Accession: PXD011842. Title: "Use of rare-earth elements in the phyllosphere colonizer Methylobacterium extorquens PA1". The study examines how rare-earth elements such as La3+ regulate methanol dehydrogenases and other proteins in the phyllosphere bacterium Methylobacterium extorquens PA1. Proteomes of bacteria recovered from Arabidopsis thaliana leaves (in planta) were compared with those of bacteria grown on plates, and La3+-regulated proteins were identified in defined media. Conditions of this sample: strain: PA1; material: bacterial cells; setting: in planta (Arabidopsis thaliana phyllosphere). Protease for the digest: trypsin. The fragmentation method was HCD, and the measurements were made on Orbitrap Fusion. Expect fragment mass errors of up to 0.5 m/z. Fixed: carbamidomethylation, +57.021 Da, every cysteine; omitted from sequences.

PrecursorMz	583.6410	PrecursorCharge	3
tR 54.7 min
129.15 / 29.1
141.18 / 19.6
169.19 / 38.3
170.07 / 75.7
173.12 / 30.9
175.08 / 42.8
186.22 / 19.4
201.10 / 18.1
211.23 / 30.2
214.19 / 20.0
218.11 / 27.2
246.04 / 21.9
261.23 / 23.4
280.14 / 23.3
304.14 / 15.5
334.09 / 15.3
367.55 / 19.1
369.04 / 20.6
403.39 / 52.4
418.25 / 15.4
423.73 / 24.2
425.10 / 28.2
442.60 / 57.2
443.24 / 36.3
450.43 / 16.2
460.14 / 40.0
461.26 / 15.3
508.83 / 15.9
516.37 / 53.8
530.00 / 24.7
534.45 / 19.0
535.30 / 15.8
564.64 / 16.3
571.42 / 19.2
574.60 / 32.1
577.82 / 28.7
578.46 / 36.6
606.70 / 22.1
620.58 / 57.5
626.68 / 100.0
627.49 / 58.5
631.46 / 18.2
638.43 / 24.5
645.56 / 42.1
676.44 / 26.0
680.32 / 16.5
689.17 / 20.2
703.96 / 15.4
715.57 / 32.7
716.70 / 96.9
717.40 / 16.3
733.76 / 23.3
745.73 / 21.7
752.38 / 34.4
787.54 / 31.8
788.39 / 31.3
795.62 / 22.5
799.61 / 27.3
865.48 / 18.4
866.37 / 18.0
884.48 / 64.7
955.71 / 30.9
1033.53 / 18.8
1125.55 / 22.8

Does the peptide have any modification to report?
No, none to report.

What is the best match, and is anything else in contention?
1. NMGLAHAVAPAAEIVER	0.99

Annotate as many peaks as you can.
716.70 = y6, 884.48 = y8, 516.37 = y4, 403.39 = y3, 175.08 = y1, 645.56 = y5, 443.24 = y8^2+, 752.38 = y15^2+, 787.54 = y7, 955.71 = y9, 577.82 = precursor-18^3+, 218.11 = a2, 246.04 = b2, 1033.53 = b11, 865.48 = b9, 304.14 = y2

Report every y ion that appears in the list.
y1, y2, y3, y4, y5, y6, y7, y8, y9 and y15.

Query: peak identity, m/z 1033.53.
The ion at m/z 1033.53 is b11, corresponding to the first 11 residues (NMGLAHAVAPA), charge 1+.

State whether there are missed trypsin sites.
None.